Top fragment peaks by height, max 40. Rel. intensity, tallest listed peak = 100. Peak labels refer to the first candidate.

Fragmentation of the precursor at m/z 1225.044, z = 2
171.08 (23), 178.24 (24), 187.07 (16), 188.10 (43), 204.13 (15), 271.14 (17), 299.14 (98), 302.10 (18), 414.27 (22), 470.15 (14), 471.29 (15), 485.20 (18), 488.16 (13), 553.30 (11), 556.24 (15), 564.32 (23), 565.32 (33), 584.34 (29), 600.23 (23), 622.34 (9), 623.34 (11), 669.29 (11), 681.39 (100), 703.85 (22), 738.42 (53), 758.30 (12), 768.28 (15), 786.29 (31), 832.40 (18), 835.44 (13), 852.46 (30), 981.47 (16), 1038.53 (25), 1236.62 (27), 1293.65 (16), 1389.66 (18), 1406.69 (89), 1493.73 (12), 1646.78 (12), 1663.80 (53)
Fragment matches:
y2 +GK	204.13
y4 +PL	414.27
y5 +G	471.29
y6 +P[+15.9949]	584.34
y7 +P	681.39
y8 +G	738.42
y9 +N	852.46
y11 +GE	1038.53
y13 +PT	1236.62
y14 +G	1293.65
y15 +P[+15.9949]	1406.69
y15++	703.85
y16 +S	1493.73
y18 +P[+15.9949]G	1663.80
y18++	832.40
y21++ +P[+15.9949]GQ	981.47
b2 +GE	187.07
b3 +D	302.10
b5 +GE	488.16
b8 +P[+15.9949]GQ	786.29
y9-NH3	835.44
y15-NH3	1389.66
y18-NH3	1646.78
b5-H2O	470.15
b8-H2O	768.28
a8	758.30
int. P[+15.9949]G	171.08
int. P[+15.9949]GQ	299.14
int. P[+15.9949]GQP[+15.9949]GS	556.24
Likeliest peptide: GEDGEP[+15.9949]GQP[+15.9949]GSP[+15.9949]GPTGENGPP[+15.9949]GPLGK [moderate, 70%]
Precursor neutral mass: 2448.073 Da

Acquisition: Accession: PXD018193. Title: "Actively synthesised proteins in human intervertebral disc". The biological material was derived from Homo sapiens. Sample details: material: annulus fibrosus; clinical group: adolescent idiopathic scoliosis (young, non-degenerated); treatment: ex vivo explant culture with heavy arginine and lysine in hypoxia (1% oxygen); time: 7 days; medium: arginine- and lysine-free alpha-MEM with 10% dialysed FBS, Arg6 and Lys4. Proteins were subjected to digestion with trypsin. Instrument: Orbitrap Fusion Lumos (fragmentation by HCD).